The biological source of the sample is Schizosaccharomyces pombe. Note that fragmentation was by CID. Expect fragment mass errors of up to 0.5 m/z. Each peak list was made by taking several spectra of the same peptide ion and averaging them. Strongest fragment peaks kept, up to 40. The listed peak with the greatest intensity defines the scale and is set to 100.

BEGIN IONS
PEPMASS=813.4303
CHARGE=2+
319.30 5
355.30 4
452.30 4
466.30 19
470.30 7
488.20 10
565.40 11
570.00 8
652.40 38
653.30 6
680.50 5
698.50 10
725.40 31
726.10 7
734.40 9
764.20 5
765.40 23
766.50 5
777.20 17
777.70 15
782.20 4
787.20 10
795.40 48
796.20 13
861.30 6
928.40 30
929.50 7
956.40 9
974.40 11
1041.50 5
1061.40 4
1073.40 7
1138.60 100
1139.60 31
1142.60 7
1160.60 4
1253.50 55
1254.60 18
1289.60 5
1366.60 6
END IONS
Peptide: ASTIDPIYLSVFGSR
Estimated confidence: near certain
Modifications: none | Chemical formula: C74H116N18O23 | Share of listed intensity explained: 81% | From protein: Uncharacterized protein C11D3.15 (SPAC11D3.15, Q10094) | Organism: Schizosaccharomyces pombe | Residues whose order the peaks leave open: G13-R15
Peak identities: y(3) (319.30); b(4)-H2O (355.30); y(4) (466.30); b(5)-H2O (470.30); b(5) (488.20); y(5) (565.40); y(10)²⁺ (570.00); y(6) (652.40); y(6) M+1 (653.30); b(7)-H2O (680.50); b(7) (698.50); y(13)-H2O²⁺ (725.40); y(13)²⁺ (734.40); y(7) (765.40); y(7) M+1 (766.50); y(14)²⁺ (777.70); b(8) (861.30); y(8) (928.40); y(8) M+1 (929.50); b(9)-H2O (956.40); b(9) (974.40); y(9) (1041.50); b(10) (1061.40); y(10) (1138.60); y(10) M+1 (1139.60); b(11)-H2O (1142.60); b(11) (1160.60); y(11) (1253.50); y(11) M+1 (1254.60); b(12)-H2O (1289.60); y(12) (1366.60)